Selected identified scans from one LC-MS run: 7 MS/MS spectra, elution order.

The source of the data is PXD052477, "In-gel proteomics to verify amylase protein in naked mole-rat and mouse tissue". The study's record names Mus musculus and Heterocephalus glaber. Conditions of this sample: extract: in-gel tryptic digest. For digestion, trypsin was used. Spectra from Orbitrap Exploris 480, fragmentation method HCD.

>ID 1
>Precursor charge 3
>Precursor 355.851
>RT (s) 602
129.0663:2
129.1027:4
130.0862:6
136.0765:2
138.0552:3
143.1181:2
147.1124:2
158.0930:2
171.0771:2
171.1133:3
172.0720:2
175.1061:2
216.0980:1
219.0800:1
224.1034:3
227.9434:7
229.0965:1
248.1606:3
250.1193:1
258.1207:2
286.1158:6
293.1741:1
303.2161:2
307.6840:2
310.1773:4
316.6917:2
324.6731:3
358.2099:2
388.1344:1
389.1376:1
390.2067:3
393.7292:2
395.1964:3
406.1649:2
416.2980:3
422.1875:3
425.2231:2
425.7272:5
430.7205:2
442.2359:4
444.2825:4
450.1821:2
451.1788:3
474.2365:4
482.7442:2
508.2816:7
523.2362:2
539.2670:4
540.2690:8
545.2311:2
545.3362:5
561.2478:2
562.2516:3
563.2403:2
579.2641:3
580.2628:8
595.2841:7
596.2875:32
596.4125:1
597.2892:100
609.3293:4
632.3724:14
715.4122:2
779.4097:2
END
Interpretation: TNAM[+15.9949]SEIKR [90%]
Explained intensity: 16%
Bonds covered: 7 of 8
Observed mass: 1064.531 Da
Fragment matches: 158.0930 is y1-NH3 | 216.0980 is b2 | 303.2161 is y2 | 307.6840 is y5-H2O^2 | 316.6917 is y5^2 | 358.2099 is y6-CH4SO^2 | 390.2067 is y6^2 | 393.7292 is y7-CH4SO^2 | 416.2980 is y3 | 425.7272 is y7^2 | 474.2365 is y8-NH3^2 | 482.7442 is y8^2 | 545.3362 is y4 | 632.3724 is y5 | 715.4122 is y6-CH4SO | 779.4097 is y6

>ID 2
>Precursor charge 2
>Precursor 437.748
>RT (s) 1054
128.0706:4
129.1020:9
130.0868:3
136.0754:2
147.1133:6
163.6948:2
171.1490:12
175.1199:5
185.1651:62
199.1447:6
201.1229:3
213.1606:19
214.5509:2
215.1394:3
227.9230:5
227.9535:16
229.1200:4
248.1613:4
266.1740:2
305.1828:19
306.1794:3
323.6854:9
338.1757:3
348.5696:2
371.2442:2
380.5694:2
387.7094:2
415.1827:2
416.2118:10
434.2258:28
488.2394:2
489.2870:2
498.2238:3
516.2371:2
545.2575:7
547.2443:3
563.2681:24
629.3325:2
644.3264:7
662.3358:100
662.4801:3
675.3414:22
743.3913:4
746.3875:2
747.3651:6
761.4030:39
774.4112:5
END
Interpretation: IVVEEGTK [99%]
Explained intensity: 76%
Bonds covered: 7 of 7
Observed mass: 873.481 Da
Fragment matches: 129.1020 is y1-H2O | 130.0868 is y1-NH3 | 147.1133 is y1 | 171.1490 is int. VV-CO | 185.1651 is a2 | 199.1447 is int. VV | 201.1229 is int. VE-CO | 213.1606 is b2 | 229.1200 is int. VE | 248.1613 is y2 | 305.1828 is y3 | 415.1827 is int. VEEG | 416.2118 is y4-H2O | 434.2258 is y4 | 545.2575 is y5-H2O | 563.2681 is y5 | 644.3264 is y6-H2O | 662.3358 is y6 | 743.3913 is y7-H2O | 761.4030 is y7

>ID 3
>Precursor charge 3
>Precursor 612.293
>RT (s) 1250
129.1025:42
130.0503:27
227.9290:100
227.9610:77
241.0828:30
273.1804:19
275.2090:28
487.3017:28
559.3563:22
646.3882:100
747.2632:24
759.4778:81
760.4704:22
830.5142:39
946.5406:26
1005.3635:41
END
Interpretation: [+42.0106]-SEGKDC[+57.0215]GGGDALSNGIKK [90%]
Explained intensity: 58%
Bonds covered: 6 of 17
Observed mass: 1833.857 Da
Fragment matches: 129.1025 is y1-H2O | 130.0503 is b1 | 241.0828 is b2-H2O | 275.2090 is y2 | 559.3563 is y5 | 646.3882 is y6 | 759.4778 is y7 | 830.5142 is y8 | 1005.3635 is b10

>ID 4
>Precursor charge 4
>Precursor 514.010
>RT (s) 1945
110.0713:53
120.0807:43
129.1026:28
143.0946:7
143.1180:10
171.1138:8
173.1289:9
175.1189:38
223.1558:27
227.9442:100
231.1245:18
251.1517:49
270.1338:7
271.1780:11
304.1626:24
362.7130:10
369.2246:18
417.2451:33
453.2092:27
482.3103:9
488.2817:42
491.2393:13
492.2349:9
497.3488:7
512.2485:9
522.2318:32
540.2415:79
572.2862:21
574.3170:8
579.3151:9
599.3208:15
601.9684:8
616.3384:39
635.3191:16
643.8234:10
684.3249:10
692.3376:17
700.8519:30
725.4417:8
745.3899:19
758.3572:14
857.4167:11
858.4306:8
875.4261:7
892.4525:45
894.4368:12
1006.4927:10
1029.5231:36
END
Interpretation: HLSDSINEKHFEQAIER [99%]
Explained intensity: 69%
Bonds covered: 15 of 16
Observed mass: 2052.011 Da
Fragment matches: 110.0713 is immonium H | 120.0807 is immonium F | 175.1189 is y1 | 223.1558 is a2 | 251.1517 is b2 | 304.1626 is y2 | 417.2451 is y3 | 453.2092 is b4 | 488.2817 is y4 | 512.2485 is a5 | 522.2318 is b5-H2O | 540.2415 is b5 | 572.2862 is b10-H2O^2 | 579.3151 is y9^2 | 599.3208 is y5-NH3 | 616.3384 is y5 | 635.3191 is b6-H2O | 643.8234 is y10^2 | 692.3376 is y11-NH3^2 | 700.8519 is y11^2 | 745.3899 is y6 | 858.4306 is y14^2 | 875.4261 is b15^2 | 892.4525 is y7 | 1006.4927 is b9-H2O | 1029.5231 is y8

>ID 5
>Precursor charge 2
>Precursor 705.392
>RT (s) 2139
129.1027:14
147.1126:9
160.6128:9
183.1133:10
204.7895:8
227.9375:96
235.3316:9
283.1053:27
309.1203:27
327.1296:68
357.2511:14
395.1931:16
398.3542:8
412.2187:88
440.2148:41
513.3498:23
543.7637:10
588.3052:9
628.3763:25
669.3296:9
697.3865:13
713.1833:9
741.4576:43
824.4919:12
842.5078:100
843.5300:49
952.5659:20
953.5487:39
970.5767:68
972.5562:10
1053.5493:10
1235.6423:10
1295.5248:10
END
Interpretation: [-17.0265]-QTNIQTLDRPIK [99%]
Explained intensity: 67%
Bonds covered: 8 of 11
Observed mass: 1408.769 Da
Fragment matches: 129.1027 is y1-H2O | 147.1126 is y1 | 309.1203 is b3-H2O | 327.1296 is b3 | 357.2511 is y3 | 412.2187 is a4 | 440.2148 is b4 | 513.3498 is y4 | 628.3763 is y5 | 669.3296 is b6 | 741.4576 is y6 | 824.4919 is y7-H2O | 842.5078 is y7 | 952.5659 is y8-H2O | 953.5487 is y8-NH3 | 970.5767 is y8 | 1053.5493 is b9

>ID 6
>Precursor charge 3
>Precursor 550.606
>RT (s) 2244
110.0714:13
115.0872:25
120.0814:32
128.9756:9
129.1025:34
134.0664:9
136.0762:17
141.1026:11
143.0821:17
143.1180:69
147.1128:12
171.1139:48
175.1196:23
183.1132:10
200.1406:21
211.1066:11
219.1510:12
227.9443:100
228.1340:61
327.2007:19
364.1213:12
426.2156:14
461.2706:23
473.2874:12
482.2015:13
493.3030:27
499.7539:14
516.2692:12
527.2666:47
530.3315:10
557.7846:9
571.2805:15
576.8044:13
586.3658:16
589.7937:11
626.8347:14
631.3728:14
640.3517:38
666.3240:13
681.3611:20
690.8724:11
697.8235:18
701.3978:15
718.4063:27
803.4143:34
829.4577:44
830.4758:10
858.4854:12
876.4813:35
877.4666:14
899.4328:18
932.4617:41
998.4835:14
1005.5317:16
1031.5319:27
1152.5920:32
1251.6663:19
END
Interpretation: AALSEM[+15.9949]VEYITHNR [99%]
Explained intensity: 25%
Bonds covered: 8 of 13
Observed mass: 1648.796 Da
Fragment matches: 110.0714 is immonium H | 115.0872 is a2 | 136.0762 is immonium Y | 143.0821 is b2 | 175.1196 is y1 | 364.1213 is int. SEM[+15.9949] | 516.2692 is y8^2 | 527.2666 is y4 | 640.3517 is y5 | 697.8235 is y11^2 | 803.4143 is y6 | 932.4617 is y7 | 1031.5319 is y8
Likely co-fragmented peptide: AVVQVFEGTSGIDAKK (3+, m/z 550.30): 147.1128 is y1 | 171.1139 is b2 | 461.2706 is y4 | 876.4813 is y9 | 1152.5920 is y11 | 1251.6663 is y12

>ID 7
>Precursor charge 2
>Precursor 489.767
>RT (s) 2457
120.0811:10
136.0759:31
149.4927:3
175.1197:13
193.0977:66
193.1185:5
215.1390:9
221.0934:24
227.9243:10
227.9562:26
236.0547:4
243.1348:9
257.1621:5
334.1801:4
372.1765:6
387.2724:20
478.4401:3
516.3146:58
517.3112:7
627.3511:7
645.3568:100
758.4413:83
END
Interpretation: GYLEELVR [99%]
Explained intensity: 86%
Bonds covered: 5 of 7
Observed mass: 977.519 Da
Fragment matches: 136.0759 is immonium Y | 175.1197 is y1 | 193.0977 is a2 | 215.1390 is int. LE-CO | 221.0934 is b2 | 243.1348 is int. LE | 257.1621 is y2-NH3 | 334.1801 is b3 | 372.1765 is int. LEE | 387.2724 is y3 | 516.3146 is y4 | 627.3511 is y5-H2O | 645.3568 is y5 | 758.4413 is y6